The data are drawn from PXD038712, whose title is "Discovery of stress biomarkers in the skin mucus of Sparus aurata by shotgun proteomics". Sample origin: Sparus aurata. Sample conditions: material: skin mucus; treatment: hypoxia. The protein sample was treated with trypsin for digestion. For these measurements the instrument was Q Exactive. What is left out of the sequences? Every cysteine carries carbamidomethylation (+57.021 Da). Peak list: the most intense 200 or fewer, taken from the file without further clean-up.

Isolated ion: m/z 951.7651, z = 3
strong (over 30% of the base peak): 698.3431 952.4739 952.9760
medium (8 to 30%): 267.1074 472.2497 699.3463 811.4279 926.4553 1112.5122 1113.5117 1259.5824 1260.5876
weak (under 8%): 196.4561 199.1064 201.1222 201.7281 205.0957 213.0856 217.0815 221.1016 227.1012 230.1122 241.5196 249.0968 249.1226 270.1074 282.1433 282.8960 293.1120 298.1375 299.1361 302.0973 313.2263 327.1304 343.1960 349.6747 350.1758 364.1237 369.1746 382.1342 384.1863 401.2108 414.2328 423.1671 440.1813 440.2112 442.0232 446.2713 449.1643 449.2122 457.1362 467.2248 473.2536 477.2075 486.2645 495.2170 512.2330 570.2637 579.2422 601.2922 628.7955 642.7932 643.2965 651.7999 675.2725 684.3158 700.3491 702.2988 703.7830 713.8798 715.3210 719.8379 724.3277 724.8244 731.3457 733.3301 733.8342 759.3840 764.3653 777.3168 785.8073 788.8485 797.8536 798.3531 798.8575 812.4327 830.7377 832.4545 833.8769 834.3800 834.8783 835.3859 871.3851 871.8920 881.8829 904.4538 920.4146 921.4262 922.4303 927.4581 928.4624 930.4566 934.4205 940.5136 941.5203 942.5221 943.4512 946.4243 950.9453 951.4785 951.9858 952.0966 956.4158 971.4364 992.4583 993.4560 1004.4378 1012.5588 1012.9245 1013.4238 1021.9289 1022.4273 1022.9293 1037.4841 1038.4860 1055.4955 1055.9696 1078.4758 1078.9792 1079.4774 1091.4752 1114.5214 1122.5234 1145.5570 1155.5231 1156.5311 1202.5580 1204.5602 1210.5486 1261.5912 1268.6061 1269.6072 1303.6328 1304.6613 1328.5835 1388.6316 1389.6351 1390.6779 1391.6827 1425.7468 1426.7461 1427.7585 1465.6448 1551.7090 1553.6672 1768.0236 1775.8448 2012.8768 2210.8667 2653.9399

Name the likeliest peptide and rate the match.
EHDIKKDDGTYYEFGEDIPEAPER 0.99

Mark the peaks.
698.34: y6, 1112.51: y10, 699.35: y6 isotope, 472.25: y4, 1259.58: y11, 811.43: y7, 1113.51: y10 isotope, 926.46: y8, 267.11: b2, 1260.59: y11 isotope, 249.10: b2-18, 1022.43: b17^2+ isotope, 1388.63: y12, 401.21: y3, 798.35: b13^2+ isotope, 382.13: b3, 812.43: y7 isotope, 733.33: b12^2+, 1055.50: y9, 449.16: int. FGED, 364.12: b3-18, 797.85: b13^2+, 1021.93: b17^2+, 788.85: b13-18^2+, 927.46: y8 isotope, 1022.93: b17^2+ 2nd isotope, 349.67: y6^2+, 1389.64: y12 isotope, 384.19: y3-17, 1261.59: y11 2nd isotope, 700.35: y6 2nd isotope, 1012.92: b17-18^2+, 642.79: b11-18^2+, 724.33: b12-18^2+, 1079.48: b18^2+ 2nd isotope, 477.21: b4-18, 871.39: b14^2+, 1078.48: b18^2+, 199.11: int. PE-28, 651.80: b11^2+, 1114.52: y10 2nd isotope, 302.10: int. GED, 1013.42: b17-18^2+ isotope, 724.82: b12-18^2+ isotope, 467.22: a4, 293.11: int. YE, 473.25: y4 isotope, 298.14: int. PEA, 227.10: int. PE, 1037.48: y9-18, 1078.98: b18^2+ isotope, 440.18: int. YEF, 928.46: y8 2nd isotope, 601.29: y5, 299.14: int. YY-28, 205.10: int. FG, 1038.49: y9-18 isotope, 643.30: b11-18^2+ isotope, 871.89: b14^2+ isotope, 798.86: b13^2+ 2nd isotope, 350.18: y6^2+ isotope, 733.83: b12^2+ isotope, 495.22: b4, 1465.64: b12, 570.26: b10^2+, 327.13: int. YY

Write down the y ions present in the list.
y3, y4, y5, y6, y7, y8, y9, y10, y11 and y12.

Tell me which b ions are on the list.
b2, b3, b4, b10, b11, b12, b13, b14, b17 and b18.

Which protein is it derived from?
Asparagine--tRNA ligase, cytoplasmic (NARS1, A0A671V220), residues 431 to 454.

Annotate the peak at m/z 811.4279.
You are looking at y7 at m/z 811.4279, which corresponds to the last 7 residues (IPEAPER), charge 1+.